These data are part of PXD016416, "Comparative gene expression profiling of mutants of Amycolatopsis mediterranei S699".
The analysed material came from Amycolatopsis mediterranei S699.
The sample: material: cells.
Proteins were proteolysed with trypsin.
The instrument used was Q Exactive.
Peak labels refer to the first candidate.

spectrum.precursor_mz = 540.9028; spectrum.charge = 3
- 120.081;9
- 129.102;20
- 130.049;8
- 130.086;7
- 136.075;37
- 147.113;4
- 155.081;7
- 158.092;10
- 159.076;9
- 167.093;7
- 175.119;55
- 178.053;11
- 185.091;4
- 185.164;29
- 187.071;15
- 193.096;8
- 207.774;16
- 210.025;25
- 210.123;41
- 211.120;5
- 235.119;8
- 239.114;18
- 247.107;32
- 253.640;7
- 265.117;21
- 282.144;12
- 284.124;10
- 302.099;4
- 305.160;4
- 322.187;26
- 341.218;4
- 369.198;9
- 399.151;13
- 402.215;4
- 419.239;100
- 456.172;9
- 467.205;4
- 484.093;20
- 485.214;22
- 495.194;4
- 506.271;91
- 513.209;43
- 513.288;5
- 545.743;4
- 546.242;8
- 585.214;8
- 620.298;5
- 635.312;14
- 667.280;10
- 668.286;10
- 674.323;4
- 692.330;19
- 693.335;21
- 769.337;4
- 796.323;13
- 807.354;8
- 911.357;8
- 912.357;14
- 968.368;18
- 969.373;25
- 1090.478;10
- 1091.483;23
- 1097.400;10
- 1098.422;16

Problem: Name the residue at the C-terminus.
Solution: Arginine, R.

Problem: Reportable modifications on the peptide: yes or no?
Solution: Modifications to report: none.

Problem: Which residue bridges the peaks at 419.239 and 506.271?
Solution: The peaks are 87.032 apart, matching serine (S) with residue mass 87.032.

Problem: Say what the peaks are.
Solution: 175.12 y1 +R, 322.19 y2 +F, 419.24 y3 +P, 210.12 y3^2, 506.27 y4 +S, 253.64 y4^2, 635.31 y5 +E, 692.33 y6 +G, 807.35 y7 +D, 1090.48 y10 +PGE, 545.74 y10^2, 158.09 y1-NH3, 305.16 y2-NH3, 402.22 y3-NH3, 674.32 y6-H2O, 513.21 b4-H2O, 667.28 b6-H2O, 796.32 b7-H2O, 911.36 b8-H2O, 968.37 b9-H2O, 265.12 a2, 155.08 int. PG, 159.08 int. GE-CO, 185.09 int. SP, 187.07 int. GE, 211.12 int. TH-CO, 235.12 int. HP, 239.11 int. TH, 284.12 int. PGE, 302.10 int. GED, 399.15 int. PGED, 456.17 int. PGEDG, 585.21 int. PGEDGE, 120.08 imm(F), 136.08 imm(Y)

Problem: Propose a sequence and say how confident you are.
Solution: EYTHPGEDGESPFR, probability 99%

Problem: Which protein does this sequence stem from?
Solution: Uncharacterized protein (RAM_06590, A0A9R0U6S1), residues 333 to 346.

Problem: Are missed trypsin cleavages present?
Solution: Count: 0.